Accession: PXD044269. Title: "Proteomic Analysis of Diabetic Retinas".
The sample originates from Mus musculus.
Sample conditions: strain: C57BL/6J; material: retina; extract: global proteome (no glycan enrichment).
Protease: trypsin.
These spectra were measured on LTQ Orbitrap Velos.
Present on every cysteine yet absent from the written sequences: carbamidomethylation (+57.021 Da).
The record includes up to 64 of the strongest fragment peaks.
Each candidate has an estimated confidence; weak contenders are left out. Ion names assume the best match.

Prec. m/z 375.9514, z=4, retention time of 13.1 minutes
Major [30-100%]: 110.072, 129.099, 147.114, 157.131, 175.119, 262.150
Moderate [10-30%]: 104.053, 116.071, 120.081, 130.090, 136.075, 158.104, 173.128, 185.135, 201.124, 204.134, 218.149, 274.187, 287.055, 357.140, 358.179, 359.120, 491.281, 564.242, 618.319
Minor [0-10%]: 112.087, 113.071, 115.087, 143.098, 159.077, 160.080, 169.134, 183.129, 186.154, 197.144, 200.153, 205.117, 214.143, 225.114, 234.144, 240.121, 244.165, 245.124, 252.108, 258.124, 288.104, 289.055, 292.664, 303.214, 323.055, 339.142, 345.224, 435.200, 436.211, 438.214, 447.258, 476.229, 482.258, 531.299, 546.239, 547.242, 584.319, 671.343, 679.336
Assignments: 147.114 = y1, 234.144 = y2, 447.258 = y4, 584.319 = y5, 292.664 = y5 2+, 671.343 = y6, 158.104 = y3-H2O 2+, 104.053 = immonium M, 110.072 = immonium H
Top hit: VKEQLMTSHNVSK
Confidence: 90%
Calculated monoisotopic mass: 1499.7766 Da | Intensity explained: 18% | Bonds covered: 5 of 12 | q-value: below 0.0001 | Organism: Mus musculus | Observed mass: 1499.776 Da